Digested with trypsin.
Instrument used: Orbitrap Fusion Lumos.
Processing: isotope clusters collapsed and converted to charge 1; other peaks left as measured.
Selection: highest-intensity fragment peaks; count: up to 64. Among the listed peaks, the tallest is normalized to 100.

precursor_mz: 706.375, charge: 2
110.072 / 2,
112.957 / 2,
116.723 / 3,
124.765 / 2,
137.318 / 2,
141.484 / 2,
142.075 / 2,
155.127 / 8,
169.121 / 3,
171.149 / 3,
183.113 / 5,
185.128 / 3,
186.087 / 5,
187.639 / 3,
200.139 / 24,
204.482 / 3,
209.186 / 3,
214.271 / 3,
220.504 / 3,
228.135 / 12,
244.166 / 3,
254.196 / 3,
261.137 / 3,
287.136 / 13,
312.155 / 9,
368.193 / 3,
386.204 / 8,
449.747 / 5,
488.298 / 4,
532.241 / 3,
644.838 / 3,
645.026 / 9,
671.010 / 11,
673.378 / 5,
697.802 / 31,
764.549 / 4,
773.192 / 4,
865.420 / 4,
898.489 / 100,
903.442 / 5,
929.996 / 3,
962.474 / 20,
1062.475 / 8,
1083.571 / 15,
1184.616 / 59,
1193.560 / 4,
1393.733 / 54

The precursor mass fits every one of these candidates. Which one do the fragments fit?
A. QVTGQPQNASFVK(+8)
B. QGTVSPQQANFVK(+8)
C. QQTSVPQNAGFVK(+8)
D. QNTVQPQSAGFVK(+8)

QVTGQPQNASFVK(+8), option A. For the b and y ions, the match counts are 10 for A, 5 for B, 2 for C and 2 for D.

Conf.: 99%
Interpreted peaks: y1 at 155.13 | y2 at 254.20 | y4 at 488.30 | y6 at 673.38 | y8 at 898.49 | y8^2 at 449.75 | y10 at 1083.57 | y11 at 1184.62 | b2 at 228.14 | b4 at 386.20 | b3-NH3 at 312.16 | b4-H2O at 368.19 | a2 at 200.14 | GQ internal at 186.09 | TGQ internal at 287.14